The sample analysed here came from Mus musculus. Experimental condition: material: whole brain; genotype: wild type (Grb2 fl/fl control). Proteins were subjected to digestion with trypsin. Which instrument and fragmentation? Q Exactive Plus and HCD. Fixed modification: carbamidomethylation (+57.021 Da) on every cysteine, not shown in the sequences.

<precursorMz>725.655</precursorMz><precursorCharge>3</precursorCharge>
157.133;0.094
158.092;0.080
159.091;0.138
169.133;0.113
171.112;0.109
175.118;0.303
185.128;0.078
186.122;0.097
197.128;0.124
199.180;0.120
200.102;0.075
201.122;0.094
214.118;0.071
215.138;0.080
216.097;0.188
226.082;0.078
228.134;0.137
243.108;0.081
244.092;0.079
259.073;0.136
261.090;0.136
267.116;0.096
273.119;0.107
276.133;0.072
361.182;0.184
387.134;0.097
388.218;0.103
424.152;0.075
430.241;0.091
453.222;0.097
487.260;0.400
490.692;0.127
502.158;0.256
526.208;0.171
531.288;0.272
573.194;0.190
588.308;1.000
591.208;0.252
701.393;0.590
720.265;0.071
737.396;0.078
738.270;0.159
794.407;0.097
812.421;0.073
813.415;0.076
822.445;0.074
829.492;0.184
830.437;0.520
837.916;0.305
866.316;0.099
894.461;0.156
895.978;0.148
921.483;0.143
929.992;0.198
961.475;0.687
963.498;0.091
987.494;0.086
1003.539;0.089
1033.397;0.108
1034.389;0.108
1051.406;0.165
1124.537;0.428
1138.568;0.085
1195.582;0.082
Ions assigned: 175.118 = y1 +R, 361.182 = y3 +GE, 531.288 = y5 +GL, 588.308 = y6 +G, 701.393 = y7 +L, 830.437 = y8 +E, 961.475 = y9 +M, 1124.537 = y10 +Y, 1195.582 = y11 +A, 591.208 = b5, 738.270 = b6 +F, 1051.406 = b9 +QNA, 158.092 = y1-NH3, 812.421 = y8-H2O, 813.415 = y8-NH3, 259.073 = b2-H2O, 387.134 = b3-H2O, 502.158 = b4-H2O, 573.194 = b5-H2O, 720.265 = b6-H2O, 1033.397 = b9-H2O, 1034.389 = b9-NH3, 171.112 = internal-LG, 216.097 = internal-QD-CO, 228.134 = internal-LGG, 243.108 = internal-QN, 244.092 = internal-QD, 261.090 = internal-ME, 276.133 = internal-FQ, 424.152 = internal-YME
Leading candidate: EM[Oxidation]QDAFQNAYMELGGLGER, secure, 99%
Monoisotopic mass: 2173.9409 Da
Source protein: Sodium/potassium-transporting ATPase subunit alpha-2 (Atp1a2, Q6PIE5)
Taxon: Mus musculus
Observed mass: 2173.943 Da
Order taken from the database: E1-A5, Q7-N8, G15-L16, G17-E18